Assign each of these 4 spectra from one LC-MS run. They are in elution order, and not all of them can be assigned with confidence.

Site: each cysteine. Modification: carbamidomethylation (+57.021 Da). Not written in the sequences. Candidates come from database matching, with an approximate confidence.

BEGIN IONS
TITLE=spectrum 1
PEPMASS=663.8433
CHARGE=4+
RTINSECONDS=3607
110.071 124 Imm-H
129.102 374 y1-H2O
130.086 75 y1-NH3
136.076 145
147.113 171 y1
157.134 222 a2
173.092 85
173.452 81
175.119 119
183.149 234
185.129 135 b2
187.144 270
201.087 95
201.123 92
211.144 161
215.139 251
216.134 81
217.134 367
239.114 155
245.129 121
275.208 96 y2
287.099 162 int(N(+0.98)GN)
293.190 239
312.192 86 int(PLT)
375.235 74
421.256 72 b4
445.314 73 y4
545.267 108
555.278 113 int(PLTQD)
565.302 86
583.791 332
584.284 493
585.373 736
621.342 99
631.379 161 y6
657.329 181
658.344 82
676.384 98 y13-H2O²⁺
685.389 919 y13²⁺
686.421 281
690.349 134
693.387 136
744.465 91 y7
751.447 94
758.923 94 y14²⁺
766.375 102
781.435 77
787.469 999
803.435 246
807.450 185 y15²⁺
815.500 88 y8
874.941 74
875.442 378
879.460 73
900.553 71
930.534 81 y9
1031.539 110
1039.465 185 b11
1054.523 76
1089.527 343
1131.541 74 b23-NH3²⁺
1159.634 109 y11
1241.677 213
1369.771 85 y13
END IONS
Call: AIVHAGM(+15.99)GN(+0.98)GNPFPLTQDALADAVKK, 0.75 / AIVHAGM(+15.99)GNGN(+0.98)PFPLTQDALADAVKK, 0.15

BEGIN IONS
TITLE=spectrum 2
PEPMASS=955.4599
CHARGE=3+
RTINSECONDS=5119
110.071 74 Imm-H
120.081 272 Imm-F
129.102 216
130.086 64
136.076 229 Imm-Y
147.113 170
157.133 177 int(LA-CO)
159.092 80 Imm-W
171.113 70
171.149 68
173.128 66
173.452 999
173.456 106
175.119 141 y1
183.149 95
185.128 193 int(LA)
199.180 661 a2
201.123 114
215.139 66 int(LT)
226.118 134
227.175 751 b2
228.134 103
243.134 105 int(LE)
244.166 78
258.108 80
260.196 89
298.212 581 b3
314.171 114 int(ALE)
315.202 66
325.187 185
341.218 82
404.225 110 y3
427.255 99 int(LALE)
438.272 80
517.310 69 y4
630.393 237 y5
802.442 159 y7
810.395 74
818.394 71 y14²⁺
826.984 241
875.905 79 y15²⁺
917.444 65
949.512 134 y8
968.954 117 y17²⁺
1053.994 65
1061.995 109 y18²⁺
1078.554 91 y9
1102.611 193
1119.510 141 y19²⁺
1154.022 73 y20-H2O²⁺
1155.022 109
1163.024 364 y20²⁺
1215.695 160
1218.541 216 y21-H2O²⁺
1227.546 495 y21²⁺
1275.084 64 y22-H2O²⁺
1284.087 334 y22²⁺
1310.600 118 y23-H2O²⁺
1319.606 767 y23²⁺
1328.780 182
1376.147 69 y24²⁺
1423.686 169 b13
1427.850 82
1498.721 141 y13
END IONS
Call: ILALESDWSVDHGP(+15.99)YSEFGDLLTQR, 0.65

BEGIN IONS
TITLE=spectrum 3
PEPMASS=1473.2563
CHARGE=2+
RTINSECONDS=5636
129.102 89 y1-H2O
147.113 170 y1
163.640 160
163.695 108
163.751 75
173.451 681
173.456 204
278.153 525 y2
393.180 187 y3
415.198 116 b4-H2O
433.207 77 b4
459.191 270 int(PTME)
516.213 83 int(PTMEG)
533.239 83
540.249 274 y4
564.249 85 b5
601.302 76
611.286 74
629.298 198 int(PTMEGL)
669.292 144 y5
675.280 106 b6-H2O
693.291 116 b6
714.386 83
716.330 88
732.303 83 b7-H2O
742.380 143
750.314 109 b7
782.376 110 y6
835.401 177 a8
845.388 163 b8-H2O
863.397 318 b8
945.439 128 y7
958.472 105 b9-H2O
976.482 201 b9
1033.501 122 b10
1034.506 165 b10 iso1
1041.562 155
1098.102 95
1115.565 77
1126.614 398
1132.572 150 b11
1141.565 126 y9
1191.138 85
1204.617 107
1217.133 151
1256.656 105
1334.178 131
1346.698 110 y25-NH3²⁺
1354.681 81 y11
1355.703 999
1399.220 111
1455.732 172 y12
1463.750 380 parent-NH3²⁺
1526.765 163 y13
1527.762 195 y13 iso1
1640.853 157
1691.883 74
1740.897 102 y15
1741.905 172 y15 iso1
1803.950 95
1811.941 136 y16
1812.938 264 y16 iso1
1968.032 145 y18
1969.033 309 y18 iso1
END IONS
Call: FSPTMEGLLGVATLATGRPVYLEFDMK via the M+2 peak, 0.99
Mods: none
Residues whose order the peaks leave open: F1-T4, T13-L14, G17-R18, P19-V20

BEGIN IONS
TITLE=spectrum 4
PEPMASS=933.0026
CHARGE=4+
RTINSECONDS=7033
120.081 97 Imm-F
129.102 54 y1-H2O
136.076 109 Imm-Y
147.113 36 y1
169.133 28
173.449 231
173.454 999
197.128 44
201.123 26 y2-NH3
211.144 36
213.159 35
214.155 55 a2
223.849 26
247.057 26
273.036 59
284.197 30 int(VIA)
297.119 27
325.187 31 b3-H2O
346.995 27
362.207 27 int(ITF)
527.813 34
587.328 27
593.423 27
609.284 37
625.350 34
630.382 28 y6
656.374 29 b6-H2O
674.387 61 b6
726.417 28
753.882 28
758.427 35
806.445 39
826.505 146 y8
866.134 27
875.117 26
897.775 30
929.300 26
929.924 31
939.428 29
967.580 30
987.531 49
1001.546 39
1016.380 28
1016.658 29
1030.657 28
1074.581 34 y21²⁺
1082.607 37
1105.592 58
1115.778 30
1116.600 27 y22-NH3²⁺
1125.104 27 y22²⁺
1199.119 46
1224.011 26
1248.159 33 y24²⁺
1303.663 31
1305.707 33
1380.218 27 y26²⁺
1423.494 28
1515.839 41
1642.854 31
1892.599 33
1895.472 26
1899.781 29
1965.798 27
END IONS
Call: QITFLAPVVTYVM(+15.99)TFFAGTGHTAFATLPVIAEVAK via the M+1 peak, 0.60

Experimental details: Species in the dataset: Sulfurospirillum multivorans and Sulfurospirillum cavolei NBRC 109482. Experimental condition: material: cells; extract: crude extract, short SDS gel cleanup. Enzyme: trypsin. The measurements used Orbitrap Fusion as the mass spectrometer and HCD for fragmentation.